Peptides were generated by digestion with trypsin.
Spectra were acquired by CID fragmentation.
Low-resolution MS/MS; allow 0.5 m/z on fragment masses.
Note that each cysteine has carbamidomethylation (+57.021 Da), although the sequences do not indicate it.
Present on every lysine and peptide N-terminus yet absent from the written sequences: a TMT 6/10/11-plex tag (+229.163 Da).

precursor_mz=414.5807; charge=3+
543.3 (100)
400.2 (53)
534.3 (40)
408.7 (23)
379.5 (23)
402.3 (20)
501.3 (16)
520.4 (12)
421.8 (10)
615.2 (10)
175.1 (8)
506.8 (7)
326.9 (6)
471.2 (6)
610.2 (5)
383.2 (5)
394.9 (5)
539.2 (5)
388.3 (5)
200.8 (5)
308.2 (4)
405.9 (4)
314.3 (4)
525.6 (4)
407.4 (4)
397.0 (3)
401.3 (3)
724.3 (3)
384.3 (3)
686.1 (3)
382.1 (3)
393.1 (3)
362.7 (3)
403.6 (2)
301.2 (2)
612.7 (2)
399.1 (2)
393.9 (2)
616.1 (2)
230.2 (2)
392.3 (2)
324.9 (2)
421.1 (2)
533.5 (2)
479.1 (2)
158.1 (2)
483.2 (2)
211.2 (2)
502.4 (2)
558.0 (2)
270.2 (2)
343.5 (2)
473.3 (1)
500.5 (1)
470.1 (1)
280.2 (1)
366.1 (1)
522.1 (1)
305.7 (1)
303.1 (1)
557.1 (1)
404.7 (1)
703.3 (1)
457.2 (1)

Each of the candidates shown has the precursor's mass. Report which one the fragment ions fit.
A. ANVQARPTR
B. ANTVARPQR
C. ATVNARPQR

Chosen: C (ATVNARPQR).

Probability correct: 99%
Labelled peaks:
y1	175.1
y3	400.2
y5(2+)	314.3
y8(2+)	471.2
b1	301.2
b2	402.3
b3	501.3
b4	615.2
b4(2+)	308.2
b6(2+)	421.8
b8(2+)	534.3
y3-17	383.2
prec-18(3+)	408.7
y3 iso1	401.3
b3 iso1	502.4
b4 iso1	616.1